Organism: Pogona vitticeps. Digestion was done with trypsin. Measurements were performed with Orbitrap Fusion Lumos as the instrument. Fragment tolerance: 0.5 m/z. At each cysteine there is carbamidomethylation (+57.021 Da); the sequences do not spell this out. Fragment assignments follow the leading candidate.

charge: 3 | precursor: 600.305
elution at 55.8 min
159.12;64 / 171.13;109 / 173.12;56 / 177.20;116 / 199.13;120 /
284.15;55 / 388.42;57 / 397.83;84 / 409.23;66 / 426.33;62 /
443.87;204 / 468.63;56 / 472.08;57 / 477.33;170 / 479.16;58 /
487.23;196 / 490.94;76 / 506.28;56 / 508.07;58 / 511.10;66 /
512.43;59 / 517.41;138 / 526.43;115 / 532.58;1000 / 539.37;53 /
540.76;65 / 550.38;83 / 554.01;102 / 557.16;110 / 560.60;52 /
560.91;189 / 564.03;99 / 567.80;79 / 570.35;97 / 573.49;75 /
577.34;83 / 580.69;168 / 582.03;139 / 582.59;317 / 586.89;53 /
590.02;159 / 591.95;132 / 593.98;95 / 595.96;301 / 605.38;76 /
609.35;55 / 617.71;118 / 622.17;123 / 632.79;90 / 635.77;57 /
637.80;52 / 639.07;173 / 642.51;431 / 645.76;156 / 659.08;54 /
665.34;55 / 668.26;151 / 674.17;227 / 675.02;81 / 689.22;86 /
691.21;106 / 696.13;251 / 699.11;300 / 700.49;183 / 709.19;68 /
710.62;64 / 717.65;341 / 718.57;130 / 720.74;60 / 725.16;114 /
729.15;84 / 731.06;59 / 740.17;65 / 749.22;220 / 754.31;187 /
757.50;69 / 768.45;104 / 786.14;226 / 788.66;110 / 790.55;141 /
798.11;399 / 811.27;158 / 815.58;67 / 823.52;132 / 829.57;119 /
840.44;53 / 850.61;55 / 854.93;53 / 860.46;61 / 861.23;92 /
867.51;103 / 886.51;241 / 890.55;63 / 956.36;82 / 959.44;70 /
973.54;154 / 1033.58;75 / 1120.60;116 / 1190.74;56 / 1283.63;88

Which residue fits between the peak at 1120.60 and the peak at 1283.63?
The match is tyrosine (Y): gap 163.03, residue mass 163.06.

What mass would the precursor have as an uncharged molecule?
Taking the proton mass 1.00728 off the m/z and then multiplying by 3 gives 1797.893 Da.

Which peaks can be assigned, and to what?
y9 at 886.51, y9++ at 443.87, y10 at 973.54, y10++ at 487.23, y11 at 1120.60, y12 at 1283.63, y12++ at 642.51, y13++ at 699.11, y15++ at 798.11, b3-H2O at 284.15, a2 at 177.20, y15+++ or b10-H2O++ at 532.58, y11++ or b11-H2O++ at 560.91

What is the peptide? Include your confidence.
GFPTIYFSPAGSKDSPK
Est. probability: 99%
Runners-up: none found